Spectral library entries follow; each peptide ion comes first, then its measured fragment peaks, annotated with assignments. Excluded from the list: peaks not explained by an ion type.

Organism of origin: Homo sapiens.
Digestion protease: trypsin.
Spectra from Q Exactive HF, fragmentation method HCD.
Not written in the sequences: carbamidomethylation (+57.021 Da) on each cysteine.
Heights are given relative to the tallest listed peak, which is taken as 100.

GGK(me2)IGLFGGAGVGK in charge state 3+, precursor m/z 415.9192
[
87.056   3 = a2
115.051   2 = b2
120.082   100 = immonium F
129.103   16 = y1-18
130.086   5 = y1-17
147.114   8 = y1
186.089   3 = internal GGA
204.135   19 = y2
228.137   2 = internal AGV
243.185   2 = a3
271.180   6 = b3
303.205   4 = y3
346.690   2 = y8^2
360.226   14 = y4
431.266   6 = y5
441.285   20 = b5
526.375   14 = a6
545.307   34 = y7
554.369   36 = b6
692.379   5 = y8
]
Assignment confidence: 90%